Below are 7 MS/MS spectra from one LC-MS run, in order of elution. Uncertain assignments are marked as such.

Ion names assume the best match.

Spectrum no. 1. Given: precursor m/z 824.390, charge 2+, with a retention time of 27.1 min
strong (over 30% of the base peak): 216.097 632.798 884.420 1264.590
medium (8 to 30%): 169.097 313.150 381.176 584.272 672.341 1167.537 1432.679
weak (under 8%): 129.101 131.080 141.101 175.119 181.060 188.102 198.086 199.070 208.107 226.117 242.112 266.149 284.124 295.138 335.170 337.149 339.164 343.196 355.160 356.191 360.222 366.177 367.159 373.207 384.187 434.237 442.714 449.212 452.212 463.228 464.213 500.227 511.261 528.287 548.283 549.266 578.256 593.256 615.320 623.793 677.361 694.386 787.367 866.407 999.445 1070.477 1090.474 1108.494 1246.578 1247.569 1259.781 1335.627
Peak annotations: y1 +R 175.119, y6 528.287, y7 +S 615.320, y8 +G 672.341, y9 +D 787.367, y10 +P 884.420, y10²⁺ 442.714, y11 +D 999.445, y11²⁺ 500.227, y12 +A 1070.477, y13 +P 1167.537, y13²⁺ 584.272, y14 +P 1264.590, y14²⁺ 632.798, y15 +A 1335.627, y16 +P 1432.679, b2 +SQ 216.097, b3 +P 313.150, b4 +A 384.187, y6-NH3 511.261, y10-H2O 866.407, y14-H2O 1246.578, y14-NH3 1247.569, y14-H2O²⁺ 623.793, b2-H2O 198.086, b2-NH3 199.070, b3-H2O 295.138, b4-H2O 366.177, b4-NH3 367.159, b5-H2O 463.228, b5-NH3 464.213, a2 188.102, a4 356.191, internal-PA-CO 141.101, internal-PA 169.097, internal-QP 226.117, internal-GSP 242.112, internal-PAP 266.149, internal-PAD 284.124, internal-PPAD 381.176, internal-PAPPA 434.237, internal-PAPPAD 549.266, internal-PPADPD 593.256
Rank 1: SQPAPPADPDGSPGGAAR
Probability correct: 99%

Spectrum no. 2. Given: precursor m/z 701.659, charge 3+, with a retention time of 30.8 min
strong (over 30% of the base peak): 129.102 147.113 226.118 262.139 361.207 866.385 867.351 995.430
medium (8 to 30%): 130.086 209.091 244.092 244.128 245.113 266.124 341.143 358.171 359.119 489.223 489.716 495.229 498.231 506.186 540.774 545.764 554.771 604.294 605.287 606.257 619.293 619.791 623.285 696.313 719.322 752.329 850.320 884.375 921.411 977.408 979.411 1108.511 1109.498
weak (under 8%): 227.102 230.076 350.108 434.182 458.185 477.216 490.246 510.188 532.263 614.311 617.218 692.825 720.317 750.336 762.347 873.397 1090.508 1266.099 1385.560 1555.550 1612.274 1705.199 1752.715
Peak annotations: y1 +K 147.113, y2 +D 262.139, y3 +V 361.207, y4 +E 490.246, y5 +N 604.294, y6 +D 719.322, y7 +F 866.385, y8 +E 995.430, y9 +I 1108.511, y14²⁺ 873.397, b3 +KNN(+0.98) 358.171, b4 +H 495.229, b5 +Q 623.285, b6 +E 752.329, b7 +D 867.351, b7²⁺ 434.182, b8²⁺ +K 498.231, b9²⁺ +I 554.771, b10²⁺ +E 619.293, b11²⁺ +F 692.825, b12²⁺ +D 750.336, b15²⁺ +NEV 921.411, y1-H2O 129.102, y1-NH3 130.086, y2-H2O 244.128, y2-NH3 245.113, y8-H2O 977.408, y16-NH3²⁺ 979.411, b2-NH3 226.118, b3-NH3 341.143, b4-H2O 477.216, b5-NH3 606.257, b7-NH3 850.320, b8-H2O²⁺ 489.223, b8-NH3²⁺ 489.716, b9-H2O²⁺ 545.764, internal-NN(+0.98) 230.076, internal-NE 244.092, internal-HQ 266.124, internal-DNE 359.119, internal-DNEV 458.185, internal-EFDN 506.186, internal-N(+0.98)HQE 510.188, b10²⁺ M+1 619.791
Rank 1: KNN(+0.98)HQEDKIEFDNEVDK
Probability correct: 60%
Also possible: KN(+0.98)NHQEDKIEFDNEVDK (prob. 40%)
Localization is not certain.

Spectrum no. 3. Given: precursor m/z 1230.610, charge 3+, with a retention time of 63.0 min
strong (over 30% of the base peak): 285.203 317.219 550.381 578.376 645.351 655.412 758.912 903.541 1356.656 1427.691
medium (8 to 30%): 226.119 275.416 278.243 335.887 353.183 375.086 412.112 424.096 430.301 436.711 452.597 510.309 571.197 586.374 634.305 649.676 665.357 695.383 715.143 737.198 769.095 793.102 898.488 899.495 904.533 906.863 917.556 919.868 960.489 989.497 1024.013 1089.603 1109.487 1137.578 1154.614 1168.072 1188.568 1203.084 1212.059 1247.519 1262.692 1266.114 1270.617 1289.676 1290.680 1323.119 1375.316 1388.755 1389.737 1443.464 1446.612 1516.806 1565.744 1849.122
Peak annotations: y3 +GLK 317.219, y4 +L 430.301, y6 +PQ 655.412, y8 +NE 898.488, y10 +QQ 1154.614, y12 +SD 1356.656, y13 +A 1427.691, b2 +RK 285.203, b5 +PPV 578.376, b8 +PLD 903.541, b9 +W 1089.603, b11 +AE 1289.676, b11²⁺ 645.351, b12 +V 1388.755, b13 +Q 1516.806, b13²⁺ 758.912, b18²⁺ 1024.013, y10-NH3 1137.578, b24-H2O²⁺ 1323.119, a5 550.381, internal-PQ 226.119, y8 M+1 899.495, b11 M+1 1290.680
Rank 1: RKPPVPLDWAEVQSQGEETNASDQQNEPQLGLK at M+1
Probability correct: 55%
Also possible: RKPPVPLDWAEVQSQGEETN(+0.98)ASDQQNEPQLGLK (prob. 35%)
The extra dalton could be deamidation or an isotope peak.

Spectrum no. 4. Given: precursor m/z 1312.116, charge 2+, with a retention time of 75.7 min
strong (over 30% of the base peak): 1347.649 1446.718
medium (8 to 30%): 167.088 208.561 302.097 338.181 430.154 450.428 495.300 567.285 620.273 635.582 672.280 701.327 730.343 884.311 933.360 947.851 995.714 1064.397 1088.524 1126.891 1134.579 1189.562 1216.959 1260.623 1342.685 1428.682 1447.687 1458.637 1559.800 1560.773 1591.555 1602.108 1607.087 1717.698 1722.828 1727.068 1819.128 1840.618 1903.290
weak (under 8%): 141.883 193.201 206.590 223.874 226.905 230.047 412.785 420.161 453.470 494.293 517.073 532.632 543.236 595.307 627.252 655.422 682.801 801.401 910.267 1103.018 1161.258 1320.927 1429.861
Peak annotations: y2 +YR 338.181, y4 +TQ 567.285, y5 +Y 730.343, y9 1088.524, y10 +T 1189.562, y11 +A 1260.623, y12 +S 1347.649, y13 +V 1446.718, y14 +L 1559.800, b3 +DGE 302.097, b4 +Q 430.154, b5 +L 543.236, b6 +E 672.280, b9 +N(+0.98)NY 1064.397, y13-H2O 1428.682, b8-NH3 884.311
Rank 1: DGEQLEN(+0.98)NYLVSATGSTLYTQYR
Probability correct: 55%
Also possible: DGEQLENN(+0.98)YLVSATGSTLYTQYR (prob. 40%)
Localization is not certain.

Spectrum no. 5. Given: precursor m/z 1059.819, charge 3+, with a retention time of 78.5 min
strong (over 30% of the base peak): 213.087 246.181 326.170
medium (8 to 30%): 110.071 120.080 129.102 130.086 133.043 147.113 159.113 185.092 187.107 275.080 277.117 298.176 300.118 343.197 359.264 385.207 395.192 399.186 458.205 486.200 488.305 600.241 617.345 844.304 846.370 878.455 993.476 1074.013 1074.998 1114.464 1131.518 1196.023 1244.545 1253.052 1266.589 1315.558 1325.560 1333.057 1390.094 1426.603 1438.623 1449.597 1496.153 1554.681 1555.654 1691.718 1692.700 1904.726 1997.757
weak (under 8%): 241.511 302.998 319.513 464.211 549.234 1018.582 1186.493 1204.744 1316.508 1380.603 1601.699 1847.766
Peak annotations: y1 +K 147.113, y2 +V 246.181, y3 +I 359.264, y4 +E 488.305, y5 +E 617.345, y7 +NF 878.455, y8 +D 993.476, y10 +C(+57.02)I 1266.589, y11 +C(+57.02) 1426.603, y12 +Q 1554.681, y13 +H 1691.718, y13²⁺ 846.370, y18²⁺ 1074.013, y19²⁺ +D 1131.518, y20²⁺ +E 1196.023, y21²⁺ +N 1253.052, y22²⁺ +C(+57.02) 1333.057, b2 +VS 187.107, b4 +PD 399.186, y1-H2O 129.102, y1-NH3 130.086, y21-NH3²⁺ 1244.545, y23-H2O²⁺ 1380.603, y24-NH3²⁺ 1438.623, a2 159.113, internal-SPD 300.118, internal-PDL 326.170, internal-GLTA 343.197, internal-PDLC(+57.02) 486.200, internal-PDLC(+57.02)N 600.241, imm(H) 110.071, imm(F) 120.080, imm(C(cam)) 133.043
Rank 1: VSPDLC(+57.02)NEDGLTALHQC(+57.02)C(+57.02)IDNFEEIVK at M+1
Probability correct: 90%

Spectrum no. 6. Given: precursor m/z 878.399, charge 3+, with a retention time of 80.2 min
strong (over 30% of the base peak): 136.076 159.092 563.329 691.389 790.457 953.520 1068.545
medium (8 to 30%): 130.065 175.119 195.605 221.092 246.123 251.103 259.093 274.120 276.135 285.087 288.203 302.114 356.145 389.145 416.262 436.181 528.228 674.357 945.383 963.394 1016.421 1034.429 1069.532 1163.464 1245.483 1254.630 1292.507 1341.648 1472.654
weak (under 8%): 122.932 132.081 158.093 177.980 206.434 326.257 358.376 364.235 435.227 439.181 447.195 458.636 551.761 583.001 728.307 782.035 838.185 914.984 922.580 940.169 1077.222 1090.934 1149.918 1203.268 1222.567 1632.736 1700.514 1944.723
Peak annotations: y1 +R 175.119, y2 +L 288.203, y3 +Q 416.262, y4 +F 563.329, y5 +Q 691.389, y6 +V 790.457, y7 +Y 953.520, y8 +D 1068.545, y9 +W 1254.630, y10 +S 1341.648, b2 +YG 221.092, b4 +TN 436.181, b9 963.394, b10 +A 1034.429, y1-NH3 158.093, y5-NH3 674.357, b9-H2O 945.383, b10-H2O 1016.421, internal-SW-CO 246.123, internal-EE 259.093, internal-SW 274.120, internal-QF 276.135, internal-WD 302.114, internal-PEE 356.145, internal-SWD 389.145, internal-PEETA 528.228, imm(Y) 136.076, imm(W) 159.092
Rank 1: YGTNPEETAAEESWDYVQFQLR
Probability correct: 99%

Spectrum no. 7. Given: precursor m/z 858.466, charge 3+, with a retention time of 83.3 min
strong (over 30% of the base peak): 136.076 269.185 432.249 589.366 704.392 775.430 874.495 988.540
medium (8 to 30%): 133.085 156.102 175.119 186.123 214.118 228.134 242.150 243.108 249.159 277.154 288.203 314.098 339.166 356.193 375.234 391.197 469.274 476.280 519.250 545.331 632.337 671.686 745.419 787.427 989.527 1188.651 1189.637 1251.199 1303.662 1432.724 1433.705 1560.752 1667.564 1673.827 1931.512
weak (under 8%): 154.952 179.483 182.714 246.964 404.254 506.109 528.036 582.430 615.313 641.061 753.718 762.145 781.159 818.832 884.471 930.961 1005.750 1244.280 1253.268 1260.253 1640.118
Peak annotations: y1 +R 175.119, y2 +L 288.203, y3 +S 375.234, y4 +T 476.280, y5 +L 589.366, y6 +D 704.392, y7 +A 775.430, y8 +V 874.495, y9 +N 988.540, y11 +SL 1188.651, y13 +ED 1432.724, b1 +(+42.01)-I 156.102, b2 +I 269.185, b3 +Y 432.249, b4 +L 545.331, b6 +NQ 787.427, a3 404.254, internal-NV-CO 186.123, internal-NV 214.118, internal-LN 228.134, internal-QL 242.150, internal-NQ 243.108, internal-IY-CO 249.159, internal-IY 277.154, internal-LNQ 356.193, internal-YLN 391.197, internal-LNQL 469.274, imm(Y) 136.076
Rank 1: (+42.01)-IIYLNQLLQEDSLNVADLTSLR
Probability correct: 99%

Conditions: Species of origin: Homo sapiens. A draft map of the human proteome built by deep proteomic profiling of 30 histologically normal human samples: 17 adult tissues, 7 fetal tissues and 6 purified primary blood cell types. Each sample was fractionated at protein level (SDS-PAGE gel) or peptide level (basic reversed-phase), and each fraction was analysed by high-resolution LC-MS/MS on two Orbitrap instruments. Sample details: clinical group: histologically normal; time: adult; material: B cells; extract: basic reversed-phase peptide fractionation; method: basic reversed-phase fractionation, LTQ Orbitrap Elite; fraction: 10. Digestion protease: trypsin. Note that fragmentation was by HCD.